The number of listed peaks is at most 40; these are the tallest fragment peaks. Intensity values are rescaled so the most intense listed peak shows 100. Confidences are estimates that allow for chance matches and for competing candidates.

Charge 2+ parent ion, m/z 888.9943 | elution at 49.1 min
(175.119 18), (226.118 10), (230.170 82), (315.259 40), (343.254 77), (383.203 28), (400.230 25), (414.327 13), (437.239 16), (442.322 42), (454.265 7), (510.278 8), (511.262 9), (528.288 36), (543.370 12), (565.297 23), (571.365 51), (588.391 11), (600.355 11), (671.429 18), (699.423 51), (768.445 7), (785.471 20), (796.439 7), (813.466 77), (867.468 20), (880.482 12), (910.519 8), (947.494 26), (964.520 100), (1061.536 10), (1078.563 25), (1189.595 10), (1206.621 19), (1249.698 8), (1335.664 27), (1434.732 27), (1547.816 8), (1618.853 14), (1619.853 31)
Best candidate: (+229.16)-LVEQNPPLEQPQR [99%]
Monoisotopic mass: 1775.9733 Da; Explained intensity: 92%; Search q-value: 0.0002; Measured neutral mass: 1775.974 Da; Stretches of unproven order: P7-E9, P11-Q12
Fragment matches:
- y1, 175.119
- y3, 400.230
- y4, 528.288
- y7, 867.468
- y8, 964.520
- y9, 1078.563
- y10, 1206.621
- y11, 1335.664
- y12, 1434.732
- b1, 343.254
- b2, 442.322
- b3, 571.365
- b4, 699.423
- b5, 813.466
- b6, 910.519
- b9, 1249.698
- y3-NH3, 383.203
- y4-H2O, 510.278
- y4-NH3, 511.262
- y8-NH3, 947.494
- y9-NH3, 1061.536
- y10-NH3, 1189.595
- b5-NH3, 796.439
- a1, 315.259
- a2, 414.327
- a3, 543.370
- a4, 671.429
- a5, 785.471
- precursor-NH3++, 880.482
- int. QP, 226.118
- int. PPLE, 437.239
- int. PPLEQ, 565.297
- cleaved tag, 230.170

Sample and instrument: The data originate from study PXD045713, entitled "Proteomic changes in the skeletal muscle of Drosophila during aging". The sample analysed here came from Drosophila melanogaster. Experimental condition: run type: fraction series; strain: w1118; material: thorax (skeletal muscle), male; mixed conditions: age 1 week and 8 weeks; fraction: 12. The peptides come from proteins digested with trypsin. Spectra from Orbitrap Fusion, fragmentation method HCD.